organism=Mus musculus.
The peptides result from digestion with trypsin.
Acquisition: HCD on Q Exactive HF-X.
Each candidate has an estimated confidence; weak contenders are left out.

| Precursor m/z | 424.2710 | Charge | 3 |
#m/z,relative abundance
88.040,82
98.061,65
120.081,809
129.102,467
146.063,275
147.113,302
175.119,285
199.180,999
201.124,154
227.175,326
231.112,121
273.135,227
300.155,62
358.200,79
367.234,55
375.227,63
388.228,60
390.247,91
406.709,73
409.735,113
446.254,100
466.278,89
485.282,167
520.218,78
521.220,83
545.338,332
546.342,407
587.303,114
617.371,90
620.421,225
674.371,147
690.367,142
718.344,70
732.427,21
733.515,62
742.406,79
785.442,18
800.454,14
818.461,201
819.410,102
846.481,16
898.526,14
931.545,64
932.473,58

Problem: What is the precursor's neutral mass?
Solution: Neutral mass = 3 × (m/z − 1.00728) = 1269.791 Da.

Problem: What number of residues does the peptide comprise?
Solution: Residues: 11.

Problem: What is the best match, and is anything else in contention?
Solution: ILLIKDESVLK
Probability: 99%

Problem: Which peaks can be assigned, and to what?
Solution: y1+ = 147.11, y6+ = 690.37, y7+ = 818.46, y7++ = 409.74, y8+ = 931.55, y8++ = 466.28, b2+ = 227.18, y1-H2O+ = 129.10, y7-H2O+ = 800.45, a2+ = 199.18, immonium D = 88.04

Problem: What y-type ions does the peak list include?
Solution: y1, y6, y7 and y8.

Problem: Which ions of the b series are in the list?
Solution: b2.

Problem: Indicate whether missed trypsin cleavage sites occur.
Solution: Missed sites: 1, after K5.

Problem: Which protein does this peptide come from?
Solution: Zinc finger, C3H1-type containing (Zfc3h1, B2RT41), residues 841 to 851.